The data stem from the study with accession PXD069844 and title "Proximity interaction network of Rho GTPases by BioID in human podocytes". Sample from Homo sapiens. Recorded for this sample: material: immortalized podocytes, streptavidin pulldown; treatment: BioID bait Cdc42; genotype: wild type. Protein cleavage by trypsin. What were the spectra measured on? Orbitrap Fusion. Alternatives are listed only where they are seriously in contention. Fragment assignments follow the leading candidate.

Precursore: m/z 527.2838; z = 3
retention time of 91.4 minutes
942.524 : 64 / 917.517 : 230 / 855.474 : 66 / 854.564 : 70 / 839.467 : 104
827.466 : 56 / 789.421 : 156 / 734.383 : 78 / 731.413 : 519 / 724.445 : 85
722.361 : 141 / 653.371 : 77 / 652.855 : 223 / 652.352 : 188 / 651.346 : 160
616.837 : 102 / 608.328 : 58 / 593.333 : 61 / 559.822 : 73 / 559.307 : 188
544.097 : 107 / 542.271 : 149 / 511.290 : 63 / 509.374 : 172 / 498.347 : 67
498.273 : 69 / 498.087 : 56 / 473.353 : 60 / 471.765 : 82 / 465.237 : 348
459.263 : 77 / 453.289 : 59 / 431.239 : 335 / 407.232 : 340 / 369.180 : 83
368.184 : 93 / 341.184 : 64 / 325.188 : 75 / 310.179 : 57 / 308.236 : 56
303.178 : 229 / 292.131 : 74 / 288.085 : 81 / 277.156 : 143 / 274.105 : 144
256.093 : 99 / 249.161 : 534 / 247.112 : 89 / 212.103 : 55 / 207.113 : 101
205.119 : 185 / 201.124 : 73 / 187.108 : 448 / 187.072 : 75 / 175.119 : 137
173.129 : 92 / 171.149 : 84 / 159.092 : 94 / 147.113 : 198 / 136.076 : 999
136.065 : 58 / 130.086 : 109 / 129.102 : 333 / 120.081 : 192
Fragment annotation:
  147.113 y1 +K
  310.179 y2 +Y
  407.232 y3 +P
  731.413 y6 +PNI
  917.517 y7 +K[+58.0055]
  459.263 y7++
  616.837 y10++ +DSL
  652.352 y11++ +A
  277.156 b2 +IY
  129.102 y1-H2O
  130.086 y1-NH3
  608.328 y10-NH3++
  465.237 b8-NH3++
  249.161 a2
  173.129 SL-CO internal
  187.072 AD internal
  201.124 SL internal
  212.103 PN internal
  256.093 ADS-H2O internal
  274.105 ADS internal
  325.188 PNI internal
  511.290 LK[+58.0055]PN internal
  136.076 Y immonium
  652.855 y11++ isotope
Ranked matches:
- IYADSLK[+58.0055]PNIPYK (prob. 70%)